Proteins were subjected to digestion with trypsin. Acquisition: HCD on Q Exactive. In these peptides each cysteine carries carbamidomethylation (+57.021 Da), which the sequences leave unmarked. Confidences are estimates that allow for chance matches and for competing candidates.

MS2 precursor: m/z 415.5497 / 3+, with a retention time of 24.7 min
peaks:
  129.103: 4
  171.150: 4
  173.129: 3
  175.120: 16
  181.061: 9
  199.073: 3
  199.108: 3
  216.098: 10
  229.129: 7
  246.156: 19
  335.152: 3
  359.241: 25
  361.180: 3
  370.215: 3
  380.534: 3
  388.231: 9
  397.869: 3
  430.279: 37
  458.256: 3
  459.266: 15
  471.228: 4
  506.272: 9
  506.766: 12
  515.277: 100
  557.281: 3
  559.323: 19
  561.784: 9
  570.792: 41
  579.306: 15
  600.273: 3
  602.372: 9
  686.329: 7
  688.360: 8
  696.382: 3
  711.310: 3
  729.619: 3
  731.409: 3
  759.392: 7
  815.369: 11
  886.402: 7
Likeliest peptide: SQNRAEEAIAR (99%)
Modifications: none; Formula: C49H85N19O19; Calculated mass: 1243.6269 Da; Precursor error: +0.3 ppm; Intensity explained: 78%; Backbone bonds with an ion: 9 of 10; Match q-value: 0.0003; Neutral mass: 1243.627 Da; Order not fixed by the main ion series: R4-A5
Assignments:
y1	175.12
b2-NH3	199.07
b2	216.10
y2-NH3	229.13
y2	246.16
b6-NH3²⁺	335.15
y3	359.24
y4	430.28
y8²⁺	458.26
y9-H2O²⁺	506.27
y9-NH3²⁺	506.77
y9²⁺	515.28
b5	557.28
y5	559.32
y10-NH3²⁺	570.79
y10²⁺	579.31
b6	686.33
y6	688.36
b7	815.37
b8	886.40